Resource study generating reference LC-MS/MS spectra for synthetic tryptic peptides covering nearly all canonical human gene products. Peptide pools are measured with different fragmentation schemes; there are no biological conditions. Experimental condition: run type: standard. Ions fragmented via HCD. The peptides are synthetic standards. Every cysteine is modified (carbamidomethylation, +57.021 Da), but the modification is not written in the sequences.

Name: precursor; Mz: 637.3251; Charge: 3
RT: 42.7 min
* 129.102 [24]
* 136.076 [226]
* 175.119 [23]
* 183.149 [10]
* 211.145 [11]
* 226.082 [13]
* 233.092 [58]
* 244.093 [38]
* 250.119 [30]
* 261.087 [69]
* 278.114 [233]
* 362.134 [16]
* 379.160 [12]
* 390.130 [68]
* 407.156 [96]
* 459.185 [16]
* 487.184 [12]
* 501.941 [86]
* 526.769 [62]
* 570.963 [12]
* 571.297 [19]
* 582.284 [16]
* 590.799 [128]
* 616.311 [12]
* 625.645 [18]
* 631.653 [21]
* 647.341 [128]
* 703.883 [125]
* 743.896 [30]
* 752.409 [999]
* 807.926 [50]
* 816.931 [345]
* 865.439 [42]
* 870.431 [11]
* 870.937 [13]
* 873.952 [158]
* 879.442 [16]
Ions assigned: 175.12 is y1; 526.77 is y8^2; 590.80 is y9^2; 647.34 is y10^2; 703.88 is y11^2; 752.41 is y12^2; 501.94 is y12^3; 816.93 is y13^2; 873.95 is y14^2; 278.11 is b2; 407.16 is b3; 582.28 is y9-17^2; 743.90 is y12-17^2; 807.93 is y13-18^2; 865.44 is y14-17^2; 261.09 is b2-17; 390.13 is b3-17; 487.18 is b4-17; 250.12 is a2; 379.16 is a3; 631.65 is prec-17^3; 183.15 is int. PL-28; 211.15 is int. PL; 226.08 is int. NE-18; 244.09 is int. NE; 136.08 is immonium Y
First choice: YNEPLLQSVCVFRER
Match confidence: 0.99
Modifications: only the fixed ones
Formula: C84H132N24O25S
Theoretical neutral mass: 1908.9516 Da
Mass error: +1.0 ppm
Explained intensity: 93%
Order not fixed by the main ion series: S8-E14